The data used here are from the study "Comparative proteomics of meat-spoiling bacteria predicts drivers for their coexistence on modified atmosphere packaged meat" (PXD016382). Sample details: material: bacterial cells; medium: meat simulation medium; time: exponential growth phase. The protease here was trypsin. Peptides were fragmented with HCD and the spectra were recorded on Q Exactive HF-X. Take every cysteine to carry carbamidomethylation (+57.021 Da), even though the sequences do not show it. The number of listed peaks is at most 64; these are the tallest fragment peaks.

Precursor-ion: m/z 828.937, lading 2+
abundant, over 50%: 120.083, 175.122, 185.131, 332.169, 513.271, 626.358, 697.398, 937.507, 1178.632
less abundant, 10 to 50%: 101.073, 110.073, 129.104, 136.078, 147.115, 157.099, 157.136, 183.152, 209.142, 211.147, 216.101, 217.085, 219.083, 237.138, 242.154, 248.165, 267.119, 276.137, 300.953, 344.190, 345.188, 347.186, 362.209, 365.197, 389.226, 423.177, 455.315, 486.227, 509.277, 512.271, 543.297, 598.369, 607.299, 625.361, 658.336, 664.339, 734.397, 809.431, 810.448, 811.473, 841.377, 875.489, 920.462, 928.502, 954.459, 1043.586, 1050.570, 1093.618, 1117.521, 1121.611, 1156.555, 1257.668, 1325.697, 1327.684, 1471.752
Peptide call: IAM(ox)FGALQSNVFNTK 0.99
Mods: oxidation on M3
Chemical formula: C74H117N19O22S
Intensity explained: 35%
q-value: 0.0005
Order not fixed by the main ion series: I1-A2, L7-Q8, S9-V11
Annotated peaks: {"F immonium": 120.083, "b3": 332.169, "b2": 185.131, "y11": 1178.632, "y9": 1050.570, "y12": 1325.697, "y4": 509.277, "y7": 809.431, "y1": 147.115, "y10": 1121.611, "y3": 362.209, "b6": 607.299, "y2": 248.165, "a2": 157.136, "FGAL internal": 389.226, "Q immonium": 101.073, "y1-H2O": 129.104, "AM(ox)FG internal": 423.177, "GAL internal": 242.154, "b6-CH4SO": 543.297, "y8-NH3": 920.462, "FGA internal": 276.137}